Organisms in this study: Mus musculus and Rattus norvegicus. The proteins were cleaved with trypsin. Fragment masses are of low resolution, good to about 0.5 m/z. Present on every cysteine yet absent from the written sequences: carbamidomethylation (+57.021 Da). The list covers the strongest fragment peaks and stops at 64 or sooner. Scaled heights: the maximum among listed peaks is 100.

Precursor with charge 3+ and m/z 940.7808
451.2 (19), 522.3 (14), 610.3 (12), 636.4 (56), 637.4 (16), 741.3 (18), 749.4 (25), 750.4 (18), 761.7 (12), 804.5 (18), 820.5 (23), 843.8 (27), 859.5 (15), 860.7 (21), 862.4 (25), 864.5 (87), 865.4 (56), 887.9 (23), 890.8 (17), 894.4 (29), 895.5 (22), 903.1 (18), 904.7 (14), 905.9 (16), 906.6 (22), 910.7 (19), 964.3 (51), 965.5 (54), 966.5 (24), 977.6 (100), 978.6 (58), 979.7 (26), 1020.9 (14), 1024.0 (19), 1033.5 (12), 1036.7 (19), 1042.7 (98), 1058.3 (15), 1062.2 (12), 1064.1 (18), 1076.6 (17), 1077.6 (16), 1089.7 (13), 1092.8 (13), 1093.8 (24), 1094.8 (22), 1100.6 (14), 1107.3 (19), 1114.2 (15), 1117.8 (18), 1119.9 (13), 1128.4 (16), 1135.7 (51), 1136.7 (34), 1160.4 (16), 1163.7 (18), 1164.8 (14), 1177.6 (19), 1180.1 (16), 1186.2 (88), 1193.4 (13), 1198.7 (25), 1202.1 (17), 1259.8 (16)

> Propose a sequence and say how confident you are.
  DVGFFQSLAGLM(ox)QSCSVLDLNAFER	0.99

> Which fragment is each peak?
{"451.2": "y3", "522.3": "y4", "636.4": "y5", "637.4": "y5 isotope", "749.4": "y6 or b14 2+", "843.8": "y14 2+", "864.5": "y7", "865.4": "y7 isotope", "894.4": "b8", "964.3": "y17 2+", "965.5": "b9", "966.5": "b9 isotope", "977.6": "y8", "978.6": "y8 isotope", "1020.9": "y18 2+", "1036.7": "b19 2+", "1064.1": "y19 2+", "1076.6": "y9", "1128.4": "y20 2+", "1135.7": "b11", "1136.7": "b11 isotope", "1163.7": "y10", "1164.8": "y10 isotope"}

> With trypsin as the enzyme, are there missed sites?
None were missed.

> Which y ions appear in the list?
y3, y4, y5, y7, y8, y9, y10, y14, y17, y18, y19 and y20.